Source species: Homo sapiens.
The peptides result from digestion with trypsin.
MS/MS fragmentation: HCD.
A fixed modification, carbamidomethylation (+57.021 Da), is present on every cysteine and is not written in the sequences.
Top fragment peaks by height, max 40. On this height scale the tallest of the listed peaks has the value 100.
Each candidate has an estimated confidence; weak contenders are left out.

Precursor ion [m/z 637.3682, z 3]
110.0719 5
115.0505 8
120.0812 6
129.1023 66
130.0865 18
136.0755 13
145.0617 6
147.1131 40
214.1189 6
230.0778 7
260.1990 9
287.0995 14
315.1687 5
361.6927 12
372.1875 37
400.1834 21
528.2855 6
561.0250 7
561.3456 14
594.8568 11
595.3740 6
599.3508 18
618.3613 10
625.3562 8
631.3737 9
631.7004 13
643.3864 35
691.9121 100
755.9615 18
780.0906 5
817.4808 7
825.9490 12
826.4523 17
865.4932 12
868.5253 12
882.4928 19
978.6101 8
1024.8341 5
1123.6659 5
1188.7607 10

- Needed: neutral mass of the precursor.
  Result 1909.083 Da; calc: (m/z − 1.00728) × 3.

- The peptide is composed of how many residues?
  19 residues in total.

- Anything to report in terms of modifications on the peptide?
  Negative.

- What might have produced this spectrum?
  GGDGIKPPPIIGRFGTSLK (99%)

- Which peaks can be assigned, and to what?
  115.05 (b2+) | 120.08 (imm F) | 129.10 (y1-H2O+) | 130.09 (y1-NH3+) | 147.11 (y1+) | 230.08 (b3+) | 260.20 (y2+) | 287.10 (b4+) | 361.69 (b8++) | 372.19 (a5+) | 400.18 (b5+) | 594.86 (y11++) | 599.35 (y17+++) | 618.36 (y18+++) | 643.39 (y12++) | 691.91 (y13++) | 755.96 (y14++) | 825.95 (b17++) | 826.45 (b17++ M+1) | 865.49 (y8+) | 882.49 (b18++)